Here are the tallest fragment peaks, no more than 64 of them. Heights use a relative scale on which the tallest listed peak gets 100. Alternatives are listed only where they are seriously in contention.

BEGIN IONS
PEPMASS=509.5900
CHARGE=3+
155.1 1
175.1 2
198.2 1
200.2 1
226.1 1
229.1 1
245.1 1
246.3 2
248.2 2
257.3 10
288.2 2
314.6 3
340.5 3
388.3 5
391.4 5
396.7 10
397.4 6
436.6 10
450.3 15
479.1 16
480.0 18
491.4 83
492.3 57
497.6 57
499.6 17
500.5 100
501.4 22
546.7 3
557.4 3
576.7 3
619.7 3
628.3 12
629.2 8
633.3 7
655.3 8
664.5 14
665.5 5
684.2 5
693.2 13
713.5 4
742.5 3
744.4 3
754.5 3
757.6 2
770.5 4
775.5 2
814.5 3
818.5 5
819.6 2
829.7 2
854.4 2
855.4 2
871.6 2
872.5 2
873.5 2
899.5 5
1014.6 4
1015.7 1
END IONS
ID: QGKEGQENGHITTK - highly likely, 95%
Mods: none
Precursor error: -0.2 ppm
Bonds covered: 5 of 13
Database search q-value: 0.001
Order not fixed by the main ion series: Q1-G5, G9-I11, T12-K14
Peak annotations: y3++ = 175.1, b8++ = 436.6, y8++ = 450.3, b5 = 500.5, b5 isotope = 501.4, b6 = 628.3, y7 = 770.5, b8-NH3 = 854.4, y8 = 899.5

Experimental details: For digestion, trypsin was used. What were the spectra measured on? LTQ Orbitrap Velos. Fragments were measured at unit resolution, so match them within 0.5 m/z.